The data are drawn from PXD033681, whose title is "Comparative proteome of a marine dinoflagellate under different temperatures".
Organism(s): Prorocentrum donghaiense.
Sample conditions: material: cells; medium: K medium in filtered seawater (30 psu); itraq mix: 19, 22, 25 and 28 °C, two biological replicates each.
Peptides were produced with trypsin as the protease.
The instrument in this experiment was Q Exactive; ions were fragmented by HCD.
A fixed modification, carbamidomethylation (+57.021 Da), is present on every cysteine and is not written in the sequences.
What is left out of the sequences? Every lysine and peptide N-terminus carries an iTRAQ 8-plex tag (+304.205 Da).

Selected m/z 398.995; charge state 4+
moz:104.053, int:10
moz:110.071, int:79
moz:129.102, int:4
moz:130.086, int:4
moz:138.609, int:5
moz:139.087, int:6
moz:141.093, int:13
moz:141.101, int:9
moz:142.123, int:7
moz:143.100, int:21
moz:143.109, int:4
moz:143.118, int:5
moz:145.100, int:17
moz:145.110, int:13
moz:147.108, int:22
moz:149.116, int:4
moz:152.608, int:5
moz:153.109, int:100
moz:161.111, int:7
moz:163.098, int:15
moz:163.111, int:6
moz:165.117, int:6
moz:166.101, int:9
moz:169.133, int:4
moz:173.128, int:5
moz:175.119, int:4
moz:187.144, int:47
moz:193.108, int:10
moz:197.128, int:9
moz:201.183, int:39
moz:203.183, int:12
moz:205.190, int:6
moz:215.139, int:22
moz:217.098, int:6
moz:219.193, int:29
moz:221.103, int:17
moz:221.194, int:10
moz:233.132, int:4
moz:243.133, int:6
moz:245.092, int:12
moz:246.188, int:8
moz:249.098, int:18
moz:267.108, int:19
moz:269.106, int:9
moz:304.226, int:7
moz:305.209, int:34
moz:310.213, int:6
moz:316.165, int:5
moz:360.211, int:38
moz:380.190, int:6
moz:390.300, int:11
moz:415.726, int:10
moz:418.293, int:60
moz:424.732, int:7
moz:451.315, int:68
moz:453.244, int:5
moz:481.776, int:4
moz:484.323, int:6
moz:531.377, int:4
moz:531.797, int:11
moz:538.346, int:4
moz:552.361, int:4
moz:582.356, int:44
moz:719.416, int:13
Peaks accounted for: 104.053 -> M immonium, 110.071 -> H immonium, 305.209 -> intact tag, 360.211 -> y3²⁺, 380.190 -> int LEH, 390.300 -> a1, 415.726 -> y4-H2O²⁺, 418.293 -> b1, 424.732 -> y4²⁺, 451.315 -> y1, 531.377 -> b2, 531.797 -> y6²⁺, 582.356 -> y2, 719.416 -> y3
Possible peptides: {"IITLEHMK": "99%"}
Modified residues: only the fixed ones
Theoretical neutral mass: 1591.9581 Da
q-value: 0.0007
Observed mass: 1591.951 Da
Stretches of unproven order: T3-L4